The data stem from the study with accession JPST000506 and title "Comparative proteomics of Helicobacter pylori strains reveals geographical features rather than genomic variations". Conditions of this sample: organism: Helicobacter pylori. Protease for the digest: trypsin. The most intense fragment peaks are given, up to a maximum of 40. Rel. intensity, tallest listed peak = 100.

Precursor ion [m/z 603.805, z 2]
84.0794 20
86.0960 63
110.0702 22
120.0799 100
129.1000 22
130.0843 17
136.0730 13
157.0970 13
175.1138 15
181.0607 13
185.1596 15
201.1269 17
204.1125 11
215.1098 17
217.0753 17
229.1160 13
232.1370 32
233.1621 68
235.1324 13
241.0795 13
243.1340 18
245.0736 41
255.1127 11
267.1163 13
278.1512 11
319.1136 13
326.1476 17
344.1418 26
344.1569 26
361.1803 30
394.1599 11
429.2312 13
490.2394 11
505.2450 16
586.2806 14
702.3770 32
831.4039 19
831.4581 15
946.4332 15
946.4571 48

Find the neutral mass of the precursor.
Neutral mass: 1205.595 Da; formula: (m/z − 1.00728) × 2.

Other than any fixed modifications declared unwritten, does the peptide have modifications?
No modifications to list.

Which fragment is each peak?
imm L/I = 86.10; imm F = 120.08; y1 = 175.11; y2-NH3 = 215.11; int(ID) = 229.12; y2 = 232.14; a2 = 233.16; int(IE) = 243.13; int(DE) = 245.07; int(DEV) = 344.14; y3-NH3 = 344.16; y3 = 361.18; y4 = 490.24; b4 = 505.25; b5-H2O = 586.28; y6 = 702.38; y7 = 831.40; y8 = 946.46

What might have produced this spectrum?
FIDEVIEEGR
Assignment confidence: 0.99
Runners-up: none close

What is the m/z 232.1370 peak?
The identity of the m/z 232.1370 peak is y2: the last 2 residues (GR), charge 1+.

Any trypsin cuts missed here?
Missed sites: 0.